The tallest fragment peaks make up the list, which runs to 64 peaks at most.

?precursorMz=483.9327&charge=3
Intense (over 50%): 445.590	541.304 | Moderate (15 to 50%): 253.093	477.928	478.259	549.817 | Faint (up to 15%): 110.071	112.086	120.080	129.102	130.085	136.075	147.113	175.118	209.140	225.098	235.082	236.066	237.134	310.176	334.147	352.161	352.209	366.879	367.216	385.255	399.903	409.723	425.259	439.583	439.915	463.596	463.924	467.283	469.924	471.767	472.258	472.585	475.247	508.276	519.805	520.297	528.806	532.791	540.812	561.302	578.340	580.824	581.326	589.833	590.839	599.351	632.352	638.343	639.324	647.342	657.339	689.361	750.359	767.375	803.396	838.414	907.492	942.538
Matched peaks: y1 +R = 175.118, y5 = 632.352, y9^2 = 549.817, y9^3 = 366.879, y10^2 +V = 599.351, y10^3 = 399.903, y11^3 +H = 445.590, b2 +DH = 253.093, b3 +V = 352.161, b7^2 = 409.723, b11^2 = 638.343, y9-NH3^2 = 541.304, y10-NH3^2 = 590.839, b2-H2O = 235.082, b3-H2O = 334.147, a2 = 225.098, p-H2O^3 = 477.928, p-NH3^3 = 478.259, internal HV-CO = 209.140, internal HV = 237.134, internal PGRR = 467.283, immonium H = 110.071, immonium R-NH3 = 112.086, immonium F = 120.080, y9^3+i = 367.216
Sequences that fit:
1) DHVPGRRPVFNR | probable, 90%
Modifications: none
Calculated mass: 1448.7749 Da
Precursor mass error: +0.9 ppm
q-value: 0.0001
Species: Akkermansia muciniphila
Precursor neutral mass: 1448.776 Da
Order not shown by the fragments: P4-R7, P8-N11
Likely also present: KAQMPTYK [z=2] - y1 = 147.113, y2 = 310.176, y4 = 508.276, b6 = 657.339, y6 = 767.375, y7 = 838.414

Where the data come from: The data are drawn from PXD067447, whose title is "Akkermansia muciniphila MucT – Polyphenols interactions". Origin (species): Akkermansia muciniphila ATCC BAA-835. Experimental condition: strain: MucT (ATCC BAA-835); material: cells; medium: basal medium; treatment: vehicle control; time: 21 h. Proteolytic enzyme: trypsin. Instrument = Orbitrap Exploris 480; fragmentation = HCD.